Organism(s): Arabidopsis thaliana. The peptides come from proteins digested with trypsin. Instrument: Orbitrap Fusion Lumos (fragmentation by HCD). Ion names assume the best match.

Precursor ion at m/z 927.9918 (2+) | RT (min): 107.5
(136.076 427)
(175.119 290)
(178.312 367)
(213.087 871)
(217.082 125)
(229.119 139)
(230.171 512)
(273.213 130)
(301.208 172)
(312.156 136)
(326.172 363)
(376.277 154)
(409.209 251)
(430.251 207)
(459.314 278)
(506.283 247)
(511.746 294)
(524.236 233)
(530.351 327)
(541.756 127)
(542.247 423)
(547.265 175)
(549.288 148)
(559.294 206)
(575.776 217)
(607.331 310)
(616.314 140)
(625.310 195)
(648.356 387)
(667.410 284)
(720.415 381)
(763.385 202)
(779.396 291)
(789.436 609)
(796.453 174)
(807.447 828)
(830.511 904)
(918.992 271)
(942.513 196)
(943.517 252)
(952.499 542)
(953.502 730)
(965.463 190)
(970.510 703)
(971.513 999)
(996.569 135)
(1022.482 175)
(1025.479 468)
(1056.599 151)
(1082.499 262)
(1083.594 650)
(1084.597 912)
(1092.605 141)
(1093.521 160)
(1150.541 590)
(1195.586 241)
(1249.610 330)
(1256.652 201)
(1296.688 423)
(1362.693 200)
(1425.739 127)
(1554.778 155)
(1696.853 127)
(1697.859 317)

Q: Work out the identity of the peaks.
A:
y1 +R 175.119
y8 830.511
y10 +FN[Deamidated] 1092.605
y12 +GF 1296.688
y13 +E 1425.739
y14 +E 1554.778
b1 +[TMT6plex]-A 301.208
b2 +E 430.251
b3 +E 559.294
b4 +G 616.314
b5 +F 763.385
b7 +FN[Deamidated] 1025.479
b8 +G 1082.499
b9 +L 1195.586
a1 273.213
precursor-H2O 2+ 918.992
intact tag 230.171

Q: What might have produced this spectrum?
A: [TMT6plex]-AEEGFFN[Deamidated]GLVSSVIR
Match confidence: very high, 99%

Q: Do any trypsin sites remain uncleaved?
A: None were missed.

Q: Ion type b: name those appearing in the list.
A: b1, b2, b3, b4, b5, b7, b8 and b9.

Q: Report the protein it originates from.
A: Alanine--tRNA ligase (ALATS, P36428), residues 394 to 408; number of other genes with the same peptide: 4.